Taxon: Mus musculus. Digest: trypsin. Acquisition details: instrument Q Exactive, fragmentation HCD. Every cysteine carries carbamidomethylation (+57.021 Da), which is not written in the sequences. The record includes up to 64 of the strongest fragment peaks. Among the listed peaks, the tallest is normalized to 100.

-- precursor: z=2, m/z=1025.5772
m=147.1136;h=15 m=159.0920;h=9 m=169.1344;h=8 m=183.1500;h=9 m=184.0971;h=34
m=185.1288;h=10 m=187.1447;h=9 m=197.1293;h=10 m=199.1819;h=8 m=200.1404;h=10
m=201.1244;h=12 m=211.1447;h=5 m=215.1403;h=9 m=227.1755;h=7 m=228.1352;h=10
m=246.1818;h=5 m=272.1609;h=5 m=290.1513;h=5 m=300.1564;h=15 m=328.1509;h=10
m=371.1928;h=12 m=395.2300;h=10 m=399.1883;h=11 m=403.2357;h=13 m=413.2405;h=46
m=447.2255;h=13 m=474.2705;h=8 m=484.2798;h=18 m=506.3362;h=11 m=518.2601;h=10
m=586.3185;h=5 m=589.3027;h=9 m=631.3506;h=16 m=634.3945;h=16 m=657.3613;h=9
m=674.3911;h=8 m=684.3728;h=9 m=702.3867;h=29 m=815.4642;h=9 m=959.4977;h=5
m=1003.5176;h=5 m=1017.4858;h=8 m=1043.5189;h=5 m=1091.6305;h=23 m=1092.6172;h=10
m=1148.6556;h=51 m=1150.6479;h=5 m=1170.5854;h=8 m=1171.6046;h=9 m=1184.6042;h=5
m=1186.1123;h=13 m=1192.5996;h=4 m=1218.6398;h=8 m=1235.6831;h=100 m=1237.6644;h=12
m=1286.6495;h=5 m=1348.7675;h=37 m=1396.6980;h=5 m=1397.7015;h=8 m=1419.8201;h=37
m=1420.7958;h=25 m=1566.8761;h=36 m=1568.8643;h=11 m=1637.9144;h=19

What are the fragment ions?
147.11: y1 +K, 246.18: y2 +V, 506.34: y4 +FL, 634.39: y5 +Q, 1091.63: y9, 1148.66: y10 +G, 1235.68: y11 +S, 1348.77: y12 +I, 1419.82: y13 +A, 1566.88: y14 +F, 1637.91: y15 +A, 185.13: b2 +IA, 413.24: b3 +K(+100.02), 484.28: b4 +A, 631.35: b5 +F, 702.39: b6 +A, 815.46: b7 +I, 395.23: b3-H2O, 684.37: b6-H2O, 674.39: a6, 200.14: internal VQ-CO, 201.12: internal IS, 228.14: internal VQ, 272.16: internal AIS, 290.15: internal AFA, 300.16: internal AK(+100.02), 371.19: internal AK(+100.02)A, 403.24: internal AFAI, 447.23: internal K(+100.02)AF, 518.26: internal AK(+100.02)AF

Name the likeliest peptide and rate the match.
{"IAK(+100.02)AFAISGPFNVQFLVK": 0.90}

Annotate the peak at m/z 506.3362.
At m/z 506.3362: y4, corresponding to the last 4 residues (FLVK), charge 1+.

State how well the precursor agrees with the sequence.
The computed m/z is 1025.5722; the error is therefore +4.9 ppm.

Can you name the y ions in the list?
y1, y2, y4, y5, y9, y10, y11, y12, y13, y14 and y15.